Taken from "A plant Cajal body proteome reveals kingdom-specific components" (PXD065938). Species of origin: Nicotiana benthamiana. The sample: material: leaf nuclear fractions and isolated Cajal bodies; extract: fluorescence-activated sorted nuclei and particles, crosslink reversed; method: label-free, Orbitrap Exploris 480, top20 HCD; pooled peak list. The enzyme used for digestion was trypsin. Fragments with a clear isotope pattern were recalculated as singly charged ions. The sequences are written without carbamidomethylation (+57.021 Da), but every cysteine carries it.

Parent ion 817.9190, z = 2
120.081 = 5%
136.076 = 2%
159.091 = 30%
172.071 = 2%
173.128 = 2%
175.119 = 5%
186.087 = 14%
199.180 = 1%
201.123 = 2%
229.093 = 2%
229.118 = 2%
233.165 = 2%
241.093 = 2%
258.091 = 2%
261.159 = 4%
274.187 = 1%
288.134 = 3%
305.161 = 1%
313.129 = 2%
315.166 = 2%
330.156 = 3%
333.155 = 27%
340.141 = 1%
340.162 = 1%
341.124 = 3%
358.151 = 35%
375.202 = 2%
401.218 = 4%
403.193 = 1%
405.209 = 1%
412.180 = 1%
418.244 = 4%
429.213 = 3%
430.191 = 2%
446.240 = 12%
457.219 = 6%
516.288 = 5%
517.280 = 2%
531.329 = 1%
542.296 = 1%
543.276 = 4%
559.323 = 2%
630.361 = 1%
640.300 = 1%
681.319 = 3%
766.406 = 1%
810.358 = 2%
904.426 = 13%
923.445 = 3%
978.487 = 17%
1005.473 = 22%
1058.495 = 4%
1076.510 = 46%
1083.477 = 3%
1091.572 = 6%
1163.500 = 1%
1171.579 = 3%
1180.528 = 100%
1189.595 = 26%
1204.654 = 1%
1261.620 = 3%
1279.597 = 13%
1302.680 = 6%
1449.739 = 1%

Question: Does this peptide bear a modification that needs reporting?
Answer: Modifications to report: none.

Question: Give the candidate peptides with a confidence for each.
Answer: ANFLIATSWDNQVR (firm, 99%)

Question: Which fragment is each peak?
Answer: 120.08 Imm-F | 159.09 Imm-W | 175.12 y1 | 186.09 b2 | 233.17 int(FL-CO) | 261.16 int(FL) | 274.19 y2 | 305.16 a3 | 333.16 b3 | 375.20 int(NFL) | 418.24 a4 | 429.21 b4-NH3 | 446.24 b4 | 516.29 y4 | 531.33 a5 | 542.30 b5-NH3 | 559.32 b5 | 630.36 b6 | 904.43 y7 | 1005.47 y8 | 1058.50 y9-H2O | 1076.51 y9 | 1171.58 y10-H2O | 1189.60 y10 | 1302.68 y11 | 1449.74 y12

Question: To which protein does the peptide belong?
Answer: Rae1-like protein At1g80670 (LOC104219221, A0A1U7W0J7, Nicotiana sylvestris), residues 37 to 50 (other genes whose proteins hold it: 3).

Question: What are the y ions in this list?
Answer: y1, y2, y4, y7, y8, y9, y10, y11 and y12.

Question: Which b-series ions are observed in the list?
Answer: b2, b3, b4, b5 and b6.